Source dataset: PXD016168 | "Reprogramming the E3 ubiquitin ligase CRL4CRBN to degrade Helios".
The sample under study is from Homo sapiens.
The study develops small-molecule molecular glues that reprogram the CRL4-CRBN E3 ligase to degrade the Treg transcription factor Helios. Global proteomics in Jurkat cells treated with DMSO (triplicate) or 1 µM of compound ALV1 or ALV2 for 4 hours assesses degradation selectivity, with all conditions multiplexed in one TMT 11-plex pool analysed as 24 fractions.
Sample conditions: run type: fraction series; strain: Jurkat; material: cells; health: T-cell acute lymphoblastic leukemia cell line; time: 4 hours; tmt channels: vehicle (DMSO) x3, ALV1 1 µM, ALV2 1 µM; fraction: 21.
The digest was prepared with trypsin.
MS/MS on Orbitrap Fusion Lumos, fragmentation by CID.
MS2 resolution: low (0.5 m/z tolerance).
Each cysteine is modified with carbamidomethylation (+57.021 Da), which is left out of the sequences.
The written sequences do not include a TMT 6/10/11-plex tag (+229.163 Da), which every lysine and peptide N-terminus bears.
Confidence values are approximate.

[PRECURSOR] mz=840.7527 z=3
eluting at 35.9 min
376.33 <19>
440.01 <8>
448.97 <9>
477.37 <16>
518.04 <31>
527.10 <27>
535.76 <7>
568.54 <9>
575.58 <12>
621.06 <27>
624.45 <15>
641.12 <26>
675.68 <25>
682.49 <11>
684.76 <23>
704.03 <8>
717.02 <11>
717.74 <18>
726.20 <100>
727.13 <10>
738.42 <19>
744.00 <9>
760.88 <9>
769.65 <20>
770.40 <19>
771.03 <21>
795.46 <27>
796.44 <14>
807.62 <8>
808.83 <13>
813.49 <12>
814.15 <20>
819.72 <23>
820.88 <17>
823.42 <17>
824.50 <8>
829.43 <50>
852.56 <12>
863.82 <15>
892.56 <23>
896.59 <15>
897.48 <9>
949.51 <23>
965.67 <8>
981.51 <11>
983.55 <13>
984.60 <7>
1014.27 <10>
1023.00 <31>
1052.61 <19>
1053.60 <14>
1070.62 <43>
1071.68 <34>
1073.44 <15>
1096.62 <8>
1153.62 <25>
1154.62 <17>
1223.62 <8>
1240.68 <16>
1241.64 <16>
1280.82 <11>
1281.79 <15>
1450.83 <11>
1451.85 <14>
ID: HNSNITSSPLSGDENNM[Oxidation]TK (99%)
Mods: oxidation on M17
Formula: C97[13C]8H172N28[15N]2O39S
Monoisotopic mass: 2519.2328 Da
Precursor error: +1.4 ppm
Taxon: Homo sapiens
Neutral mass: 2519.236 Da
Order taken from the database: H1-N4, P9-L10
Matched peaks: 376.33: y(1), 477.37: y(2), 624.45: y(3), 738.42: y(4), 852.56: y(5), 981.51: y(6), 1096.62: y(7), 1153.62: y(8), 1240.68: y(9), 621.06: y(9)^2, 1450.83: y(11), 726.20: y(11)^2, 769.65: y(12)^2, 682.49: b(4), 795.46: b(5), 896.59: b(6), 448.97: b(6)^2, 983.55: b(7), 1070.62: b(8), 535.76: b(8)^2, 1280.82: b(10), 641.12: b(10)^2, 770.40: b(13)^2, 1223.62: y(9)-NH3, 717.02: y(11)-H2O^2, 440.01: b(6)-H2O^2, 965.67: b(7)-H2O, 1052.61: b(8)-H2O, 575.58: b(9)-H2O^2, 704.03: b(12)-H2O^2, 796.44: b(5) isotope, 897.48: b(6) isotope, 984.60: b(7) isotope, 1071.68: b(8) isotope, 1154.62: y(8) isotope, 1241.64: y(9) isotope